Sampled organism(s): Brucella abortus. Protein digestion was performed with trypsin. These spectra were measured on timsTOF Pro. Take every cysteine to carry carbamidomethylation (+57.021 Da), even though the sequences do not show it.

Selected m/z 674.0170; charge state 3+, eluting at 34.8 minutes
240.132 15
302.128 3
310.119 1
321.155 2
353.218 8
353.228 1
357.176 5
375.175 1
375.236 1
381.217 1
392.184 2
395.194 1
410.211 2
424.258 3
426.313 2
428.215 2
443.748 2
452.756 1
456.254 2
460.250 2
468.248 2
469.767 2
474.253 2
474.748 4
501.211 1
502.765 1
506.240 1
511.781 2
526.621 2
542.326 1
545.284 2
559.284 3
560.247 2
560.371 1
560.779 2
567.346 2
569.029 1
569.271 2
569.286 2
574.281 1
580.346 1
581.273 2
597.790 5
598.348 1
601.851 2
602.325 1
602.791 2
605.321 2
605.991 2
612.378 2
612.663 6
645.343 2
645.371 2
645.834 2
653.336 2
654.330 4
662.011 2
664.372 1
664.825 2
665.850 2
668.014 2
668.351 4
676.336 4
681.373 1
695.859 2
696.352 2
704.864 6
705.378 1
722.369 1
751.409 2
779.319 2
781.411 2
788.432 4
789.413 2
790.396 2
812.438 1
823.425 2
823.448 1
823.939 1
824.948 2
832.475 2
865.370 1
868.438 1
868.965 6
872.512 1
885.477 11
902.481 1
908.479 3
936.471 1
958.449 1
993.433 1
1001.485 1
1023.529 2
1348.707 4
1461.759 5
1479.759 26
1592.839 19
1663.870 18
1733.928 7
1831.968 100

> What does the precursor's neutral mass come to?
The expression (m/z − 1.00728) × 3 evaluates to 2019.029 Da.

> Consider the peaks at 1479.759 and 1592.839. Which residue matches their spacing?
The observed gap, 113.080, agrees with the residue mass of leucine or isoleucine (L/I), 113.084.

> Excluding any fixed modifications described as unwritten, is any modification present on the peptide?
No, nothing to report.

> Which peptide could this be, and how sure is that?
- STPAALATLGDHPDGGAITVR	confident, 99%

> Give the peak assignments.
- internal PAA, 240.132
- internal PAAL, 353.218
- b4, 357.176
- y3, 375.236
- b5-H2O, 410.211
- internal PAALA, 424.258
- b5, 428.215
- y10-H2O++, 502.765
- y10++, 511.781
- y5-NH3, 542.326
- b12-H2O++, 559.284
- y11-NH3++, 560.779
- y11++, 569.286
- y12++, 597.790
- y13-H2O++, 645.343
- y13-NH3++, 645.834
- y13++, 654.330
- precursor-H2O+++, 668.014
- precursor-NH3+++, 668.351
- y14-H2O++, 695.859
- y14-NH3++, 696.352
- y14++, 704.864
- y8, 788.432
- b18++, 823.425
- y17-NH3++, 823.939
- y9-NH3, 868.438
- y9, 885.477
- y15-H2O, 1461.759
- y15, 1479.759
- y16, 1592.839
- y17, 1663.870
- y19, 1831.968